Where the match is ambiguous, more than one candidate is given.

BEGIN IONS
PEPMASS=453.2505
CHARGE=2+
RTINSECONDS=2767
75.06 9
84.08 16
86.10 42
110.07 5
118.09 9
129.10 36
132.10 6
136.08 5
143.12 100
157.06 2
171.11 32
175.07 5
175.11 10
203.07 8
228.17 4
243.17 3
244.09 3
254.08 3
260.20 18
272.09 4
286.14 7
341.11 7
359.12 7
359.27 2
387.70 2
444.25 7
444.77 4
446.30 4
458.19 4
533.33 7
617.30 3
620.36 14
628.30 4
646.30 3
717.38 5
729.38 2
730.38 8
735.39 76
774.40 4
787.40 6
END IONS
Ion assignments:
- a2, 143.12
- y7, 735.39
- L/I immonium, 86.10
- b2, 171.11
- y2, 260.20
- K-NH3 immonium, 84.08
- y6, 620.36
- int DS, 203.07
- b3, 286.14
- y5, 533.33
- precursor-H2O^2, 444.25
- y1, 132.10
- int SS, 175.07
- y7-H2O, 717.38
- b8, 774.40
- b7-H2O, 628.30
- y4, 446.30
- int VK, 228.17
- b7, 646.30
- y2-NH3, 243.17
- b8^2, 387.70
- y3, 359.27
- int SS-H2O, 157.06
Candidate peptides:
  GIDSSSVKL: 99%
PTMs: none; Theoretical neutral mass: 904.4866 Da; Bonds covered: 7 of 8; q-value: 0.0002; From protein: Wee1-like protein kinase (WEE1, P30291); Location: 200-208; Protein's organism: Homo sapiens; Precursor neutral mass: 904.486 Da

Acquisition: The sample material stems from Homo sapiens. Sample conditions: run type: fraction series; strain: SK-N-MC expressing HLA-A*02:01; material: cells; health: Ewing sarcoma; treatment: interferon gamma; dose: 100 IU/mL; time: 24 h; extract: HLA class I peptides (bb7.2 immunoprecipitation); fraction: 5. Peptides analyzed as is, no protease digest. Tandem mass spectra were obtained on Orbitrap Fusion by means of HCD fragmentation.